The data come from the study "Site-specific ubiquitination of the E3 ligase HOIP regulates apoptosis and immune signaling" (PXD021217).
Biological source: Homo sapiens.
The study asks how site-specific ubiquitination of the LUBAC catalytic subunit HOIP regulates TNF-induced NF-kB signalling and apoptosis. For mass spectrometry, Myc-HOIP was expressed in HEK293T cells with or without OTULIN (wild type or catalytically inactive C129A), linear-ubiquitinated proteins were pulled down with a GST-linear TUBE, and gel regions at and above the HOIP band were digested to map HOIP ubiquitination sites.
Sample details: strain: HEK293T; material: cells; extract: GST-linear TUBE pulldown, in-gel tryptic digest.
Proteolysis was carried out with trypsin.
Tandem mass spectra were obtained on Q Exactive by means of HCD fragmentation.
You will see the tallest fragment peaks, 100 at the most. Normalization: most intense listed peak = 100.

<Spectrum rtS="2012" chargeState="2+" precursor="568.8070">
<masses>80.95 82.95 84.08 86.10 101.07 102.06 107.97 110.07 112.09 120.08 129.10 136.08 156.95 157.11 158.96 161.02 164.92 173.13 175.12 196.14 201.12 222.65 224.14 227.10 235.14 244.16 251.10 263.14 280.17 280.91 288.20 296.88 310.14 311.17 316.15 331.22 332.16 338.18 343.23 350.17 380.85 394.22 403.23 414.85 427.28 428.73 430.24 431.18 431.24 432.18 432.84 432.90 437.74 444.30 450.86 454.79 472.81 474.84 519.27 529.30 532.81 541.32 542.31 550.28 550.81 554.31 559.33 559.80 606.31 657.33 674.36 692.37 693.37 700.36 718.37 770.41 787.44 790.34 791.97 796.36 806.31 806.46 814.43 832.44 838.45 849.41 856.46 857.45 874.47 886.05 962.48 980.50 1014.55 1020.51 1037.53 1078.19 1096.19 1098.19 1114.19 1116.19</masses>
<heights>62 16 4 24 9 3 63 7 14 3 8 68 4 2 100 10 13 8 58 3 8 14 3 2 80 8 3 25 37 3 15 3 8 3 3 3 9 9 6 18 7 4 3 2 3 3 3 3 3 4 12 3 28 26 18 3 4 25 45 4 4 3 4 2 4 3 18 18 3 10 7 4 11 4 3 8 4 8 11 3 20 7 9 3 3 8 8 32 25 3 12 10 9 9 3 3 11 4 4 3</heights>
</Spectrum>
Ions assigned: imm L/I 86.10 | imm R-NH3 112.09 | imm Y 136.08 | y1-H2O 157.11 | int. SL-CO 173.13 | y1 175.12 | int. SL 201.12 | a2 235.14 | int. YS 251.10 | b2 263.14 | y4²⁺ 280.17 | int. SLD 316.15 | y2 331.22 | b3-H2O 332.16 | b3 350.17 | y6²⁺ 394.22 | y3-NH3 427.28 | y7-H2O²⁺ 428.73 | int. SLDD 431.18 | y7²⁺ 437.74 | y3 444.30 | y8²⁺ 519.27 | y4-H2O 541.32 | y4-NH3 542.31 | y4 559.33 | precursor-H2O²⁺ 559.80 | y5-NH3 657.33 | y5 674.36 | y6-NH3 770.41 | y6 787.44 | y7-H2O 856.46 | y7-NH3 857.45 | y7 874.47 | y8-NH3 1020.51 | y8 1037.53
Candidates, best first: {"VYSLDDIRR": "99%"}
Modifications: none
Calculated monoisotopic mass: 1135.5986 Da
Precursor error: +0.8 ppm
Cleavages seen: 8 of 8
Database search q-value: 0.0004
From protein: DNA replication licensing factor MCM6 (MCM6, Q14566)
Protein positions: 566-574
Taxon: Homo sapiens
Neutral mass: 1135.599 Da